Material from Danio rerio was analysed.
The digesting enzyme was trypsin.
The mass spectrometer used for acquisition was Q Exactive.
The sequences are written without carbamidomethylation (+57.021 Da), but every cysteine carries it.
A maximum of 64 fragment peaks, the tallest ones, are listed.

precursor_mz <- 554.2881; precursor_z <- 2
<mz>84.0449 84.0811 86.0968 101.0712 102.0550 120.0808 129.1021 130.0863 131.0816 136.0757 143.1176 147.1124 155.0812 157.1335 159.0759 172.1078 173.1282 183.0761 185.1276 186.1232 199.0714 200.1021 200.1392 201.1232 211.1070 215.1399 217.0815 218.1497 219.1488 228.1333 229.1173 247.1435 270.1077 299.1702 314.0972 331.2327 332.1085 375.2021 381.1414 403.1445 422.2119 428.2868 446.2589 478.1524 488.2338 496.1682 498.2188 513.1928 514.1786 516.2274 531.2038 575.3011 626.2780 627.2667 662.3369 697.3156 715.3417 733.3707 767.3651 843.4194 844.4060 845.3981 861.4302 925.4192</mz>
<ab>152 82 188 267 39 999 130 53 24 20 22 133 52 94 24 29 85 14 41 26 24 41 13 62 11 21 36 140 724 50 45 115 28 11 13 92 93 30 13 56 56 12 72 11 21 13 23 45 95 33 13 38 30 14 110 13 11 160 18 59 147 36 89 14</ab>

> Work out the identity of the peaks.
| m/z | ion |
|---|---|
| 147.1124 | y1 +K |
| 218.1497 | y2 +A |
| 331.2327 | y3 +L |
| 446.2589 | y4 +D |
| 575.3011 | y5 +E |
| 662.3369 | y6 +S |
| 733.3707 | y7 +A |
| 861.4302 | y8 +Q |
| 247.1435 | b2 +FV |
| 375.2021 | b3 +Q |
| 129.1021 | y1-H2O |
| 130.0863 | y1-NH3 |
| 200.1392 | y2-H2O |
| 201.1232 | y2-NH3 |
| 843.4194 | y8-H2O |
| 844.4060 | y8-NH3 |
| 422.2119 | y8-H2O++ |
| 219.1488 | a2 |
| 131.0816 | int. AS-CO |
| 157.1335 | int. LA-CO |
| 159.0759 | int. AS |
| 172.1078 | int. QA-CO |
| 185.1276 | int. LA |
| 199.0714 | int. SE-H2O |
| 200.1021 | int. QA |
| 217.0815 | int. SE |
| 228.1333 | int. VQ |
| 229.1173 | int. DL |
| 299.1702 | int. VQA |
| 314.0972 | int. SED-H2O |
| 332.1085 | int. SED |
| 403.1445 | int. ASED |
| 84.0449 | imm(E-H2O) |
| 84.0811 | imm(K-NH3) |
| 86.0968 | imm(L/I) |
| 101.0712 | imm(Q) |
| 102.0550 | imm(E) |
| 120.0808 | imm(F) |

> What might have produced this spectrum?
FVQASEDLAK, 99%

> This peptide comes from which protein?
Nucleoside diphosphate kinase (nme2b.2, Q7SXL4), residues 41 to 50.

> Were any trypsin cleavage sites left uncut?
Missed cleavages: none.

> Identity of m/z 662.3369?
The ion observed at m/z 662.3369 is y6. It represents the last 6 residues (SEDLAK), charge 1+.